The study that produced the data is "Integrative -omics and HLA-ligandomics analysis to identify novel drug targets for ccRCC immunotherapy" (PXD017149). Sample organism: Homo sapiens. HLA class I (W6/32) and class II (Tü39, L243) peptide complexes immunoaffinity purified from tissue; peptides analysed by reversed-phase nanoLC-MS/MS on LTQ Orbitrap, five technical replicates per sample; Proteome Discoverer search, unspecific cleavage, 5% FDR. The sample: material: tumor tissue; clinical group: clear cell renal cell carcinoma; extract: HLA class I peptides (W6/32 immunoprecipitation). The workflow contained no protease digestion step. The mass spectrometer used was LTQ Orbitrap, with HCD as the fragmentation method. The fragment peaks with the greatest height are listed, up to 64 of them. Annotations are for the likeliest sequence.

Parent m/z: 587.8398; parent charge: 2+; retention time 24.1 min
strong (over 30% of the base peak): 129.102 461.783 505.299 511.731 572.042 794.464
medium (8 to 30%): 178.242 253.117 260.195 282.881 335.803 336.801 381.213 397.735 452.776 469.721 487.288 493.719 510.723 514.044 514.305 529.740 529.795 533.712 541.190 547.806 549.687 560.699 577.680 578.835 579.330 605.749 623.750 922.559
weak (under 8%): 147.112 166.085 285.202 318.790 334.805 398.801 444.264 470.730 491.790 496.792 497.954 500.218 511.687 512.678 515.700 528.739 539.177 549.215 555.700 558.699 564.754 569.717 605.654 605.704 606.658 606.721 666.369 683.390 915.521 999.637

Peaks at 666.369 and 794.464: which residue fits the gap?
They sit 128.095 apart, and that matches lysine (K) (residue mass 128.095).

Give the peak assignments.
166.085: y_1
253.117: y_2
381.213: y_3
285.202: b_2
666.369: b_5
794.464: b_6
397.735: b_6^2+
922.559: b_7
461.783: b_7^2+
505.299: b_8^2+
452.776: b_7-H2O^2+
578.835: parent-H2O^2+
579.330: parent-NH3^2+

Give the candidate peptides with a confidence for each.
1. KRFSFKKSF: very high

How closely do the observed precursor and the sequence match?
-0.7 ppm, based on a calculated m/z of 587.8402.

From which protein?
Myristoylated alanine-rich C-kinase substrate (MARCKS, P29966), residues 156 to 164.

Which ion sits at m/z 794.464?
The identity of the m/z 794.464 peak is b_6: the first 6 residues (KRFSFK), charge 1+.

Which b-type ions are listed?
b2, b5, b6, b7 and b8.